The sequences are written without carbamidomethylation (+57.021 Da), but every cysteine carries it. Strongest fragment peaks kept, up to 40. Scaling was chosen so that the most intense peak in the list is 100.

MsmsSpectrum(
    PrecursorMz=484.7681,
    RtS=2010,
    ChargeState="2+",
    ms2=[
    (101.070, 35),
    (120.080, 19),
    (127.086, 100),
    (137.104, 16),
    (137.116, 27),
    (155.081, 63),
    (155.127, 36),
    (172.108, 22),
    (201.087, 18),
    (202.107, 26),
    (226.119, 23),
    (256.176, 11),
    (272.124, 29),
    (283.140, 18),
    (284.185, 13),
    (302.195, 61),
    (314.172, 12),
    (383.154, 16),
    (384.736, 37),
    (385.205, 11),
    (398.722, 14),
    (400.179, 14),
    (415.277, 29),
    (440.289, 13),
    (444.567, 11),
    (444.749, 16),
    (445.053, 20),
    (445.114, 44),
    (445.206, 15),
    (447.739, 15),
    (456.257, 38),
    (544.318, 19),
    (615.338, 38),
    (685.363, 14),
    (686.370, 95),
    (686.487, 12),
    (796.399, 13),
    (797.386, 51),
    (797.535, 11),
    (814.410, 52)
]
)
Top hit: GPQAAEIFK(+8), 99%
Modifications: a heavy SILAC label on K9
Theoretical neutral mass: 967.5218 Da
Precursor error: -0.2 ppm
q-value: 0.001
Organism: Escherichia coli
Residues the ladder does not order: none
Labelled peaks: 101.070 is imm. Q | 120.080 is imm. F | 127.086 is a2 | 137.116 is y1-H2O | 155.081 is b2 | 155.127 is y1 | 201.087 is int. AE | 226.119 is int. PQ | 272.124 is int. AAE | 283.140 is b3 | 284.185 is y2-H2O | 302.195 is y2 | 314.172 is int. AEI | 385.205 is int. AAEI | 398.722 is y7-H2O++ | 400.179 is int. QAAE | 415.277 is y3 | 447.739 is y8-NH3++ | 456.257 is y8++ | 544.318 is y4 | 796.399 is b8-H2O | 797.386 is b8-NH3 | 814.410 is b8

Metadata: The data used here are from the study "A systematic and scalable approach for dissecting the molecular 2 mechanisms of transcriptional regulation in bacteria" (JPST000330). The origin of the sample is Escherichia coli. The digest was prepared with trypsin. The fragmentation method was HCD, and the measurements were made on LTQ Orbitrap Elite.